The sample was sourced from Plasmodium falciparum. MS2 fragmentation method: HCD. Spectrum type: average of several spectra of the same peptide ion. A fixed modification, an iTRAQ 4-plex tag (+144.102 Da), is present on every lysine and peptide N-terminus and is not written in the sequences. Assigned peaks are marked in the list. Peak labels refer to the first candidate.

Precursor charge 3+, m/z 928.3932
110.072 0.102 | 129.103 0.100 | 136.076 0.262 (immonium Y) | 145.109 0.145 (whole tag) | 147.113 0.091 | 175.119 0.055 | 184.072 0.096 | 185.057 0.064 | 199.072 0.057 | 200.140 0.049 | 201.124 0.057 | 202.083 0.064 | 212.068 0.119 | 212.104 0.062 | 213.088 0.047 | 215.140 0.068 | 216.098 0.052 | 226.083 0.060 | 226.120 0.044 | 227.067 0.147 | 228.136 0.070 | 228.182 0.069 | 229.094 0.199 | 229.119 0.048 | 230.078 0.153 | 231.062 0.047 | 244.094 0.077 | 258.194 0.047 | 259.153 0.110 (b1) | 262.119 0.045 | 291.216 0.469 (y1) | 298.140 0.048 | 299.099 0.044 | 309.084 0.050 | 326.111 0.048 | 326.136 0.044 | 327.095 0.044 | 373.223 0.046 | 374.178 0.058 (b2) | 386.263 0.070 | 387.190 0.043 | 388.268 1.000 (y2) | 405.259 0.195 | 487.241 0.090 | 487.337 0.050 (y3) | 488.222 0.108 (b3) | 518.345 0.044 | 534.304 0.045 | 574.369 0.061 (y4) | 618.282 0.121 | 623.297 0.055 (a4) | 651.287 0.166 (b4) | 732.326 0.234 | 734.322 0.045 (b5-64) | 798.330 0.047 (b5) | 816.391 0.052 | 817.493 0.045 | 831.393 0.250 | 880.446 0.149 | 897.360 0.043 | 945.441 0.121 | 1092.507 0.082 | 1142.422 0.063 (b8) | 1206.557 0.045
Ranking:
#1 NDNYM[+15.9949]DDNMSIDDNDNYSVPK, 0.90
#2 NDNYMDDNM[+15.9949]SIDDNDNYSVPK, 0.05
PTMs: oxidation on M5
Elemental formula: C108[13C]6H171N29[15N]2O46S2
Stretches of unproven order: D6-N8, M9-Y17